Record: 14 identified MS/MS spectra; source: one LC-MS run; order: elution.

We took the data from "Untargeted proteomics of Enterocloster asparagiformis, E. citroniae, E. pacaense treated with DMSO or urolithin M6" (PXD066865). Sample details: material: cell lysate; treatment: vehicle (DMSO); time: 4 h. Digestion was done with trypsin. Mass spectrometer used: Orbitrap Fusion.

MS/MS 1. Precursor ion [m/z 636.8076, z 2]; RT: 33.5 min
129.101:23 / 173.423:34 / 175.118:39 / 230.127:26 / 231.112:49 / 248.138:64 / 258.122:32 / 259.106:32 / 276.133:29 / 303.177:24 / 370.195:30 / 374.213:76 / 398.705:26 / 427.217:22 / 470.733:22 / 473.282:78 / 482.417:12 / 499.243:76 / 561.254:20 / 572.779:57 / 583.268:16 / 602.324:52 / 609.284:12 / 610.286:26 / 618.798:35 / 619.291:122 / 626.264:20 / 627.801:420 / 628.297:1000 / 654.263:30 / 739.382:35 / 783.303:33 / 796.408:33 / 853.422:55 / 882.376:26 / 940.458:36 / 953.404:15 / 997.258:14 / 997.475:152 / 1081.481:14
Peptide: QFGSGGHEVAQR
Conf.: 99%
Precursor mass error: -0.0 ppm
Peak annotations:
175.118	y1
248.138	a2
258.122	b2-H2O
259.106	b2-NH3
276.133	b2
303.177	y2
370.195	y6²⁺
374.213	y3
398.705	y7²⁺
427.217	y8²⁺
470.733	y9²⁺
473.282	y4
499.243	y10²⁺
572.779	y11²⁺
602.324	y5
627.801	parent-H2O²⁺
628.297	parent-NH3²⁺
654.263	b7-NH3
739.382	y6
783.303	b8-NH3
796.408	y7
853.422	y8
882.376	b9-NH3
940.458	y9
953.404	b10-NH3
997.475	y10
1081.481	b11-NH3

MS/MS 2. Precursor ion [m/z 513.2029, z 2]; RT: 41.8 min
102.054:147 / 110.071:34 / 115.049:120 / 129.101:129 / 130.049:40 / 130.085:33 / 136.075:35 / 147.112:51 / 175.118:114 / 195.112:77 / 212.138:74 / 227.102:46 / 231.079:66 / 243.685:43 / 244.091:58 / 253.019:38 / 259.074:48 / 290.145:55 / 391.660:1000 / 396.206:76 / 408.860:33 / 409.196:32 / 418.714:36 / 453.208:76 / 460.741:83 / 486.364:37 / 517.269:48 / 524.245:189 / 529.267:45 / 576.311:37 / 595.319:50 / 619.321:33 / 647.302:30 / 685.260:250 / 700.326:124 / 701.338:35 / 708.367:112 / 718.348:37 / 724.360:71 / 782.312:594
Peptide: GGEPC[+58.0055]AYDR
Conf.: 90%
Peak annotations:
102.054	imm(E)
115.049	b2
136.075	imm(Y)
175.118	y1
227.102	internal EP
231.079	internal PC[+58.0055]-CO
244.091	b3
259.074	internal PC[+58.0055]
290.145	y2
391.660	y6²⁺
453.208	y3
524.245	y4
685.260	y5
782.312	y6

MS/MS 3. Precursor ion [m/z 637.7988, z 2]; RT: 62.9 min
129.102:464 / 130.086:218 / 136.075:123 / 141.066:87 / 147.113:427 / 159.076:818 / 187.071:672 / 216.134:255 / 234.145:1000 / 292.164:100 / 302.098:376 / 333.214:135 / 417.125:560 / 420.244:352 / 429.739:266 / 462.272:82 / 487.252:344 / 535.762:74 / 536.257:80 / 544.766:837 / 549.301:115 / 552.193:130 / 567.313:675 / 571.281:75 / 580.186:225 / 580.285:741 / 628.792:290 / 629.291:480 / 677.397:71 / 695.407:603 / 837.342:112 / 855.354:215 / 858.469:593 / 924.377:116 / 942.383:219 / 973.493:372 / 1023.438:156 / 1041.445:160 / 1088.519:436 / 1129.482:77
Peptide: DADDYKFSVSK
Conf.: 99%
Precursor mass error: +0.3 ppm
Protein's organism: [Clostridium] asparagiforme
Peak annotations:
129.102	y1-H2O
130.086	y1-NH3
136.075	imm(Y)
147.113	y1
159.076	a2
187.071	b2
216.134	y2-H2O
234.145	y2
292.164	internal YK
302.098	b3
333.214	y3
417.125	b4
420.244	y4
429.739	y7²⁺
462.272	internal KFSV
487.252	y8²⁺
535.762	y9-H2O²⁺
536.257	y9-NH3²⁺
544.766	y9²⁺
549.301	y5-H2O
552.193	a5
567.313	y5
571.281	y10-H2O²⁺
580.186	b5
580.285	y10²⁺
628.792	parent-H2O²⁺
629.291	parent-NH3²⁺
677.397	y6-H2O
695.407	y6
837.342	b7-H2O
855.354	b7
858.469	y7
924.377	b8-H2O
942.383	b8
973.493	y8
1023.438	b9-H2O
1041.445	b9
1088.519	y9

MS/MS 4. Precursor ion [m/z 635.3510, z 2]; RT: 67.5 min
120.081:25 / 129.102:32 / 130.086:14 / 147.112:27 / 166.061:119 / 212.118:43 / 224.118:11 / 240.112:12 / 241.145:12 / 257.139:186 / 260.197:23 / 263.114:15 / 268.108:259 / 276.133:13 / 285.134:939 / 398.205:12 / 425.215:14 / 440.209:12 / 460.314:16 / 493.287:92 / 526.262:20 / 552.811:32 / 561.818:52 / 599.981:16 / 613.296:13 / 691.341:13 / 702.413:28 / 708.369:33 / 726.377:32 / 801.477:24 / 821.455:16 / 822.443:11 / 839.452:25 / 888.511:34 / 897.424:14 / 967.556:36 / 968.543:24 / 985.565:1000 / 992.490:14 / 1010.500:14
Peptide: FHPSVNQSILK
Conf.: 99%
Precursor mass error: -0.2 ppm
Peak annotations:
120.081	imm(F)
129.102	y1-H2O
130.086	y1-NH3
147.112	y1
257.139	a2
260.197	y2
285.134	b2
398.205	internal PSVN
440.209	b8-H2O²⁺
460.314	y4
493.287	y9²⁺
526.262	internal PSVNQ
552.811	y10-H2O²⁺
561.818	y10²⁺
613.296	internal PSVNQS
702.413	y6
801.477	y7
888.511	y8
897.424	b8
967.556	y9-H2O
968.543	y9-NH3
985.565	y9
992.490	b9-H2O
1010.500	b9

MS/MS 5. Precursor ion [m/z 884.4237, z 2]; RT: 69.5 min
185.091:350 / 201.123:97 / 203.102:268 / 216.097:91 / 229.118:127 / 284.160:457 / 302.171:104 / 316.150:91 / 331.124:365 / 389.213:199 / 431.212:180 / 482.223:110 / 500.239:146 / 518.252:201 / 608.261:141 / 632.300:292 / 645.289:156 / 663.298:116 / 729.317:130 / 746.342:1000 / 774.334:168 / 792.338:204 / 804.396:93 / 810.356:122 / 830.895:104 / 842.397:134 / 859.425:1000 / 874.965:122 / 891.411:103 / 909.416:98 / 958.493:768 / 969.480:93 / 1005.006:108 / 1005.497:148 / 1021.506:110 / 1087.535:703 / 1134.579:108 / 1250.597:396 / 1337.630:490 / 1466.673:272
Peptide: TTVESYEVINNENQK
Conf.: 99%
Precursor mass error: +0.3 ppm
Protein's organism: [Clostridium] asparagiforme
Peak annotations:
185.091	b2-H2O
201.123	internal TV
203.102	b2
229.118	internal VE
284.160	b3-H2O
302.171	b3
316.150	internal VES
389.213	y3
431.212	b4
500.239	b5-H2O
632.300	y5
663.298	b6-H2O
729.317	y6-NH3
746.342	y6
792.338	b7-H2O
810.356	b7
842.397	y7-NH3
859.425	y7
891.411	b8-H2O
909.416	b8
958.493	y8
1087.535	y9
1250.597	b11
1337.630	y11
1466.673	y12

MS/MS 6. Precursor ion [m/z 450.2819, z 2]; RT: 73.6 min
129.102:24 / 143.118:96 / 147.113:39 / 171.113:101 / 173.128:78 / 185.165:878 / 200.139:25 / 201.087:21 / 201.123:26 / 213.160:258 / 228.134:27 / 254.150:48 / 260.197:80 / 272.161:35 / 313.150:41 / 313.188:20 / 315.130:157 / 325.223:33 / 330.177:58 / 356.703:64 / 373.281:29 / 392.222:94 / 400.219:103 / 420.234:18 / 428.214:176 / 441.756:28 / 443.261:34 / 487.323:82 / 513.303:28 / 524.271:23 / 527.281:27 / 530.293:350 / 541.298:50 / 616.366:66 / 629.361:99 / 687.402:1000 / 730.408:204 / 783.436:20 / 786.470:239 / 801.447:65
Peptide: IVAENILK
Conf.: 99%
Precursor mass error: +0.5 ppm
Peak annotations:
129.102	y1-H2O
143.118	internal VA-CO
147.113	y1
171.113	internal VA
185.165	a2
200.139	internal NI-CO
201.087	internal AE
213.160	b2
228.134	internal NI
260.197	y2
315.130	internal AEN
373.281	y3
428.214	internal AENI
487.323	y4
527.281	b5
616.366	y5
687.402	y6
786.470	y7

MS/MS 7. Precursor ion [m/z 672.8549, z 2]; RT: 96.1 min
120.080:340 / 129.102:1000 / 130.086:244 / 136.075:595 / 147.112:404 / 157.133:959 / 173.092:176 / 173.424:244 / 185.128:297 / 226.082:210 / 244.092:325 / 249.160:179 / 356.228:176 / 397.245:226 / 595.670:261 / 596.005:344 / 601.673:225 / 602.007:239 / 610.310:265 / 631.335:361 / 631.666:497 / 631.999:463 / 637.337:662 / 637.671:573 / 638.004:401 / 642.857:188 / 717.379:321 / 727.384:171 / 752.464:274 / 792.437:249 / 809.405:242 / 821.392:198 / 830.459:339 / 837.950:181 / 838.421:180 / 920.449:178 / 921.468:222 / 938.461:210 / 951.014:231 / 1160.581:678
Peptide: AISDQLNLDIDK
Conf.: 90%
Precursor mass error: +1.5 ppm
Protein's organism: Enterocloster citroniae
Peak annotations:
129.102	y1-H2O
130.086	y1-NH3
147.112	y1
157.133	a2
185.128	b2
610.310	b6-H2O
637.337	y11²⁺
717.379	y6
830.459	y7
838.421	b8-NH3
1160.581	y10

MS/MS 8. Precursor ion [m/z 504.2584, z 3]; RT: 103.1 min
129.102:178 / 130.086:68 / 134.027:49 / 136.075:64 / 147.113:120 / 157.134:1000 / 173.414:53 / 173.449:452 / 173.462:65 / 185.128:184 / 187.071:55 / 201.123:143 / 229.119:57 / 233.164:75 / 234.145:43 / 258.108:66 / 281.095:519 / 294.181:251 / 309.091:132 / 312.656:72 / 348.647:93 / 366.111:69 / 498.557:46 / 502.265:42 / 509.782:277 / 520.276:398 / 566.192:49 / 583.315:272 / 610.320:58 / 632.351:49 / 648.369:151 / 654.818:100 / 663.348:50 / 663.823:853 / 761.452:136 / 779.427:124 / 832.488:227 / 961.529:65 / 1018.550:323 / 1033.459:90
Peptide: AIC[+58.0055]FGEALKPEFK
Conf.: 90%
Peak annotations:
129.102	y1-H2O
130.086	y1-NH3
147.113	y1
157.134	a2
185.128	b2
187.071	internal GE
258.108	internal GEA
281.095	internal C[+58.0055]F-CO
294.181	y2
309.091	internal C[+58.0055]F
366.111	internal C[+58.0055]FG
502.265	y4-H2O
509.782	y9²⁺
520.276	y4
583.315	y10²⁺
648.369	y5
654.818	y11-H2O²⁺
663.823	y11²⁺
761.452	y6
832.488	y7
961.529	y8
1018.550	y9

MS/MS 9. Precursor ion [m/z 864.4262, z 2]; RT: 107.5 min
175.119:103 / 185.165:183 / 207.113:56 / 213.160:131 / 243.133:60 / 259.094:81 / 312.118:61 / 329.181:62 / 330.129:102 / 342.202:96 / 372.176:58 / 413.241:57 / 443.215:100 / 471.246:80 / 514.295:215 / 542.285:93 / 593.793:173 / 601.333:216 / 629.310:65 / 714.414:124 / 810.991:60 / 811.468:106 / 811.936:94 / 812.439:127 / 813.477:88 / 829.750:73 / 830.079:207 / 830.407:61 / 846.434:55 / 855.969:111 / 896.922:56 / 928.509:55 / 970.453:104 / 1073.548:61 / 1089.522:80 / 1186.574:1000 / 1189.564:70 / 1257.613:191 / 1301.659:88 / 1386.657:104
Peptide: VLEEAPC[+58.0055]DVISPELR
Conf.: 90%
Protein's organism: Enterocloster hominis
Peak annotations:
175.119	y1
185.165	a2
213.160	b2
243.133	internal LE
259.094	internal EE
312.118	internal EEA-H2O
330.129	internal EEA
342.202	b3
372.176	internal LEE
443.215	internal LEEA
471.246	b4
514.295	y4
542.285	b5
593.793	y10²⁺
601.333	y5
629.310	y11²⁺
714.414	y6
813.477	y7
928.509	y8
1089.522	y9
1186.574	y10
1257.613	y11
1386.657	y12

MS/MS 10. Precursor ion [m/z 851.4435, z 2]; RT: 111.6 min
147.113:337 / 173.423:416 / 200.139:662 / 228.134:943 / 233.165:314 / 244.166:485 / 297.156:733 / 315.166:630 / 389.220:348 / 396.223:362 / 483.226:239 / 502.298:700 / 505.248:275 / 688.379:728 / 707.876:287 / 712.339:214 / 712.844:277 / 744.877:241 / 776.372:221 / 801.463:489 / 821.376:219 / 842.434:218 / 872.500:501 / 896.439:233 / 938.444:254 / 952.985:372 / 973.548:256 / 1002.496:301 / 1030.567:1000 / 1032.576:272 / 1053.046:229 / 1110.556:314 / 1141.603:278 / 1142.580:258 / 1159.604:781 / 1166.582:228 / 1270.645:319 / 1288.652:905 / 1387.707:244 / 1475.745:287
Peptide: INSVEEGTALWNQIK
Conf.: 99%
Precursor mass error: -0.5 ppm
Peak annotations:
147.113	y1
200.139	a2
228.134	b2
297.156	b3-H2O
315.166	b3
396.223	b4-H2O
502.298	y4
688.379	y5
801.463	y6
842.434	parent-H2O²⁺
872.500	y7
973.548	y8
1030.567	y9
1141.603	y10-H2O
1142.580	y10-NH3
1159.604	y10
1270.645	y11-H2O
1288.652	y11

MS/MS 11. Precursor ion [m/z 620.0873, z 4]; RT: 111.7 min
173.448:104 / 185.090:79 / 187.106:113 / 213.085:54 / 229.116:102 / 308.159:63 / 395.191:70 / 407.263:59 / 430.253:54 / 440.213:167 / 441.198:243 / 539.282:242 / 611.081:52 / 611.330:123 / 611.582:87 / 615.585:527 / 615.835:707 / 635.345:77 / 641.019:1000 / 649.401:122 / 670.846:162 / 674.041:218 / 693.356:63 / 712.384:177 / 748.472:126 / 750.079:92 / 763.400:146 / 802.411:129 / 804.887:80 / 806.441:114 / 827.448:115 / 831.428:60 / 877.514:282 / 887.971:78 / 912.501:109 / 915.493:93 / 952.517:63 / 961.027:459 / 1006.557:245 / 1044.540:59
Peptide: QTLDVPGIKYENIEEVNKFIK
Conf.: 99%
Precursor mass error: -0.5 ppm
Protein's organism: Enterocloster hominis
Peak annotations:
213.085	b2-NH3
229.116	internal LD
407.263	y3
430.253	y7-H2O²⁺
440.213	b4-H2O
441.198	b4-NH3
539.282	b5-H2O
615.585	parent-H2O⁴⁺
615.835	parent-NH3⁴⁺
641.019	y16³⁺
649.401	y5
670.846	b12-H2O²⁺
674.041	y17³⁺
693.356	b7-H2O
712.384	y18³⁺
748.472	y6
750.079	y19³⁺
763.400	y12²⁺
806.441	b8-H2O
827.448	y13²⁺
877.514	y7
912.501	y15²⁺
952.517	y16-NH3²⁺
961.027	y16²⁺
1006.557	y8

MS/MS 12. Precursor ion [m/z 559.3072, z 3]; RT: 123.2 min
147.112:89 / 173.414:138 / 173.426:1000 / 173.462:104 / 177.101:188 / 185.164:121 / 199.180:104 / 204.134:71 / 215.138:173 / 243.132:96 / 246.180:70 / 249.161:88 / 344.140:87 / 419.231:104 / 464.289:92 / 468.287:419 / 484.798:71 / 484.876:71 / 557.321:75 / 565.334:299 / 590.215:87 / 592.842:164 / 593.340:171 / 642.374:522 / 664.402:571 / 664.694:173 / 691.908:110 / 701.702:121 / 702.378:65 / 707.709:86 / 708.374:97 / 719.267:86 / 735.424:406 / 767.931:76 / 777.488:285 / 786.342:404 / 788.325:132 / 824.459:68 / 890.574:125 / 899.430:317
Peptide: NC[+58.0055]KDAPVLIVTAFVK
Conf.: 90%
Peak annotations:
147.112	y1
246.180	y2
344.140	b6²⁺
419.231	internal VTAF
464.289	y4
565.334	y5
590.215	b5
664.402	y6
777.488	y7
786.342	b7
890.574	y8
899.430	b8

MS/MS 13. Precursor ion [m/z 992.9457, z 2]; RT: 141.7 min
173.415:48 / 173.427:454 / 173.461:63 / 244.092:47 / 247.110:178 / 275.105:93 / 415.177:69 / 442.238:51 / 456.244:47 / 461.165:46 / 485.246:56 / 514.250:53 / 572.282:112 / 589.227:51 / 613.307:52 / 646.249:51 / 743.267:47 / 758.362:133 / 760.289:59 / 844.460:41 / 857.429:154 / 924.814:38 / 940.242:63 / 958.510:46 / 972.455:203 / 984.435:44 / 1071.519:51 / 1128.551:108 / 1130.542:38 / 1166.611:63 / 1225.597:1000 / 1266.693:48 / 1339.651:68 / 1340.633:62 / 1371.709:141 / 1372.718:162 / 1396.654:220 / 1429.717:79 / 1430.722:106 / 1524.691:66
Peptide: C[+58.0055]IADGAGNPGVDVWSYFR
Conf.: 90%
Protein's organism: Enterocloster citroniae
Peak annotations:
244.092	internal ADG
247.110	a2
275.105	b2
461.165	b4
485.246	y3
572.282	y4
589.227	b6
613.307	y10²⁺
646.249	b7
743.267	b8-NH3
758.362	y5
760.289	b8
857.429	y6
972.455	y7
984.435	parent-NH3²⁺
1071.519	y8
1128.551	y9
1225.597	y10
1339.651	y11
1396.654	y12

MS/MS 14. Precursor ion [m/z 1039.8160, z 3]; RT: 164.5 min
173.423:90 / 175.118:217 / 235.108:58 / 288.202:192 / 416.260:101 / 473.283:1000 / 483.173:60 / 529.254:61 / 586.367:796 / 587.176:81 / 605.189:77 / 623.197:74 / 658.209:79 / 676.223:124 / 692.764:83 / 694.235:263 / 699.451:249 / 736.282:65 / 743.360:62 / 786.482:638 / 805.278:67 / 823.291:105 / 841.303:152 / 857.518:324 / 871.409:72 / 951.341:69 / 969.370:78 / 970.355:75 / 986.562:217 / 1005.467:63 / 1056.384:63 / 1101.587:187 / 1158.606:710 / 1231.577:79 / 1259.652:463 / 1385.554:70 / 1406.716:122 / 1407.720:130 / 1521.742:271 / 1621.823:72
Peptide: C[+58.0055]DTSSAAFQSAEAGLVDFTGDEASILGQIR
Conf.: 90%
Protein's organism: [Clostridium] asparagiforme
Peak annotations:
175.118	y1
288.202	y2
416.260	y3
473.283	y4
586.367	y5
605.189	b6-H2O
623.197	b6
676.223	b7-H2O
694.235	b7
699.451	y6
786.482	y7
823.291	b8-H2O
841.303	b8
857.518	y8
951.341	b9-H2O
969.370	b9
986.562	y9
1056.384	b10
1101.587	y10
1158.606	y11
1259.652	y12
1406.716	y13
1407.720	y13 isotope
1521.742	y14